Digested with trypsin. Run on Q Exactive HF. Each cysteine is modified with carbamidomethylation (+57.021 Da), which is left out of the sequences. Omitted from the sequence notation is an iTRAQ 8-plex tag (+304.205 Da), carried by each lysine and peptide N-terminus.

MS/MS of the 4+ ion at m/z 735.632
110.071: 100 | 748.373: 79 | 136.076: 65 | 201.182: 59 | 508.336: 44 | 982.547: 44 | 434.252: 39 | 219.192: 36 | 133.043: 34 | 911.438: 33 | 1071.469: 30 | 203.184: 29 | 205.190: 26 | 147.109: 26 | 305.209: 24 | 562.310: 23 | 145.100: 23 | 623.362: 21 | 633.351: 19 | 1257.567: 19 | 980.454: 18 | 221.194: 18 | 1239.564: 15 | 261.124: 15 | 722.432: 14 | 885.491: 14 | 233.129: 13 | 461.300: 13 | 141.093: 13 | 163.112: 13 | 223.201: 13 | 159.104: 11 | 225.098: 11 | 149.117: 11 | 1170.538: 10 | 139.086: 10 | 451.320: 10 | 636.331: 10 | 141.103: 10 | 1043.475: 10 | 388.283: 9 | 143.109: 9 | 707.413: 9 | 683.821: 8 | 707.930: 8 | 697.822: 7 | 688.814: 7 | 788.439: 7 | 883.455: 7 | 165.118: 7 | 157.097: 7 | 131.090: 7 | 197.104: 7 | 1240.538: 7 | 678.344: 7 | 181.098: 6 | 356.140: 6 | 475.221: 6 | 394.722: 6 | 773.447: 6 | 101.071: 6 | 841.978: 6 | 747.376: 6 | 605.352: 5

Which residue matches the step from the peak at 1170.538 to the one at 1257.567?
The gap is 87.029, which matches serine (S), residue mass 87.032.

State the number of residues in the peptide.
Residues: 17.

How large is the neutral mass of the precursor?
2938.499 Da, the result of (m/z minus 1.00728) times 4.

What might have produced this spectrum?
- EQADYCVSHMKPYVDGK | 99%

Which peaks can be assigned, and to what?
- Q immonium, 101.071
- H immonium, 110.071
- C(cam) immonium, 133.043
- Y immonium, 136.076
- int. SH-CO, 197.104
- int. SH, 225.098
- int. PY-CO, 233.129
- int. PY, 261.124
- whole tag, 305.209
- int. SHM, 356.140
- b1+, 434.252
- y1+, 451.320
- y2+, 508.336
- b2+, 562.310
- a3+, 605.352
- y3+, 623.362
- b3+, 633.351
- b9-H2O++, 688.814
- b9++, 697.822
- y7++, 707.930
- y4+, 722.432
- b4+, 748.373
- y8++, 773.447
- int. SHMK, 788.439
- y9++, 841.978
- y5+, 885.491
- b5+, 911.438
- y6+, 982.547
- a6+, 1043.475
- b6+, 1071.469
- b7+, 1170.538
- b8-H2O+, 1239.564
- b8-NH3+, 1240.538
- b8+, 1257.567

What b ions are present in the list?
b1, b2, b3, b4, b5, b6, b7, b8 and b9.